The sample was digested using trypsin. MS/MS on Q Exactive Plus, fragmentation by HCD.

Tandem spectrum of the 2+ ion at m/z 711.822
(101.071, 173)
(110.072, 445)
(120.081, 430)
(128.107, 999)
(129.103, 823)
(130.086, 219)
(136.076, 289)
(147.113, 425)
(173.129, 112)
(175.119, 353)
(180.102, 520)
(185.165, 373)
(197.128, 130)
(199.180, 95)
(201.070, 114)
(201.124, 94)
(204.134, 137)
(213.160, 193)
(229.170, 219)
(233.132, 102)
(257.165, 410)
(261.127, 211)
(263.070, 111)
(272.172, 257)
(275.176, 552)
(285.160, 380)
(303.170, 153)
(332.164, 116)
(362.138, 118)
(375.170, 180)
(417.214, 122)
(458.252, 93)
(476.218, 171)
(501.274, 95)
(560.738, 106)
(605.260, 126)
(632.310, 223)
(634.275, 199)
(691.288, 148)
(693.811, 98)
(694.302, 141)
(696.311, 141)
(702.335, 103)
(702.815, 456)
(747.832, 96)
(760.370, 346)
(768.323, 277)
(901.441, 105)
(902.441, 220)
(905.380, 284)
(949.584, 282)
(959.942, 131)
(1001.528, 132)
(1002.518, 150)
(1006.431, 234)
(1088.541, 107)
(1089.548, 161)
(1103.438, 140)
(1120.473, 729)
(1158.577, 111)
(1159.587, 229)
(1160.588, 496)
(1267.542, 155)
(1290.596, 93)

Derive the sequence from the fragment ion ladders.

Precursor record: m/z 711.822 | charge 2+ | neutral mass 1421.629 Da.

y ladder as read from the C-terminus, with water plus a proton (19.018) as the base:
y1 147.113: +128.095 = K
y2 375.170: +228.057 = C(+125.05)
y3 476.218: +101.048 = T
y4 605.260: +129.042 = E
y5 768.323: +163.063 = Y
y6 905.380: +137.057 = H
y7 1006.431: +101.051 = T
y8 1120.473: +114.042 = N
y9 1267.542: +147.069 = F
From: last y ion; to: whole peptide (MH+); difference: 155.09 = L/I with the terminal +42.01

Start at 1.007 (a proton) and follow the b series from the N-terminus:
b? 303.170: +302.163 = an unread stretch
b? 417.214: +114.044 = N

The peptide assignment is (+42.01)-LFNTHYETC(+125.05)K, for which the calculated mass is 1421.629 Da. The mass differences alone cannot distinguish L from I.

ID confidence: very likely, 85%
Fragment annotation:
ion	m/z
a1	128.107
y1-H2O	129.103
y8	1120.473
a2	275.176
precursor-H2O 2+	702.815
imm. H	110.072
imm. F	120.081
y1	147.113
b2-H2O	285.160
imm. Y	136.076
y6	905.380
y5	768.323
y7	1006.431
y1-NH3	130.086
y9 2+	634.275
y2	375.170
y3	476.218
y9	1267.542
b2	303.170
y8-NH3	1103.438
y4	605.260
b3	417.214
y8 2+	560.738